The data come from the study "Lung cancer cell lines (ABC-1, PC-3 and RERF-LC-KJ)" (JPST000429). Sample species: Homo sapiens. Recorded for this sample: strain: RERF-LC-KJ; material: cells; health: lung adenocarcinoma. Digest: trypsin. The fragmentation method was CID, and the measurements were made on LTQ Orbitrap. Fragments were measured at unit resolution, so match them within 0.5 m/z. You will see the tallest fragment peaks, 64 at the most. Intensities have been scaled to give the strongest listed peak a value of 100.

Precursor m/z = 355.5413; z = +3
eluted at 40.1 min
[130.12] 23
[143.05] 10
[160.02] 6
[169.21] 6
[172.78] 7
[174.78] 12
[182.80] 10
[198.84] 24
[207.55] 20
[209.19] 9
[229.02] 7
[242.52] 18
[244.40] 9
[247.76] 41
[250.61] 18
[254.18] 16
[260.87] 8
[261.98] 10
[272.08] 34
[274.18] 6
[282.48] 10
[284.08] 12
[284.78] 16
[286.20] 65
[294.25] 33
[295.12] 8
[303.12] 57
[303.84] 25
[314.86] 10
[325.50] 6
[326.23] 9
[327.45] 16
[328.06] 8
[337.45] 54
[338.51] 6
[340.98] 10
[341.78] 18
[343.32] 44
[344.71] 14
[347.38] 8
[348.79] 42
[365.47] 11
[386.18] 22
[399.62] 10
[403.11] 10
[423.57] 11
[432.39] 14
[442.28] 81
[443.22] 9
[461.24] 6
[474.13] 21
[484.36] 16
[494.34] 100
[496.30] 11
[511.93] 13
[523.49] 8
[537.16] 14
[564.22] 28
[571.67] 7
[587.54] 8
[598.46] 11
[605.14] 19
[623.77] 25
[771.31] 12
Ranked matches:
1) KLTVEEAFK (95%)
Monoisotopic mass: 1063.5914 Da
Matched intensity: 34%
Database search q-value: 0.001
Protein match: Epiplakin (EPPK1, P58107)
Species: Homo sapiens
Precursor neutral mass: 1063.602 Da
Assigned peaks: y1-NH3 130.12, y4²⁺ 247.76, b5²⁺ 286.20, y2 294.25, b3-NH3 326.23, b3 343.32, y3 365.47, b4 442.28, b4 M+1 443.22, y4 494.34